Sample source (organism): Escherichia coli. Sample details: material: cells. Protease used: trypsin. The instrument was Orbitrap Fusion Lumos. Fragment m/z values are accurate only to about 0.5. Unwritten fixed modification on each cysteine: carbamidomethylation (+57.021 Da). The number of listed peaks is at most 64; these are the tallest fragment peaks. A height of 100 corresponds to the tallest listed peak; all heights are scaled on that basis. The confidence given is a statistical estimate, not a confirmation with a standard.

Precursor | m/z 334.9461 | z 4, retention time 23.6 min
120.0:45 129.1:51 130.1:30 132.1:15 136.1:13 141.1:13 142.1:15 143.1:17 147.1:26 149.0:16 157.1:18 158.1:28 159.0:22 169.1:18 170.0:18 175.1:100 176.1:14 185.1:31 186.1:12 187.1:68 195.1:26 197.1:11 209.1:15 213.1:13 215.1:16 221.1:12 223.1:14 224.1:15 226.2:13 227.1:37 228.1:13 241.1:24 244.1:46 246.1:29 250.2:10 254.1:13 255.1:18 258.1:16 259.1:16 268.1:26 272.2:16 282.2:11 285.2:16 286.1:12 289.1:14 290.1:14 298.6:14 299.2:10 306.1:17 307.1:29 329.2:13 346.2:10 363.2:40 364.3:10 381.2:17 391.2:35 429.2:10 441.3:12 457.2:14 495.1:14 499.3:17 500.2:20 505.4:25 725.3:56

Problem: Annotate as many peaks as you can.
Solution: y1 +R = 175.1; y2 +M = 306.1; y3 +G = 363.2; y4 +H = 500.2; y6 +PQ = 725.3; y7 2+ +R = 441.3; y8 2+ +K = 505.4; b2 +LT = 215.1; b2-H2O = 197.1; a2 = 187.1; y3-NH3 or b6-H2O 2+ = 346.2; y3 M+1 = 364.3

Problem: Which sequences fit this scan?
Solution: {"LTLKRPQHGMR": "almost certain, 99%"}

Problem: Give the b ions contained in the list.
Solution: b2.

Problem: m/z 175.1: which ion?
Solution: For m/z 175.1, the assignment is y1: the last residue (R), charge 1+.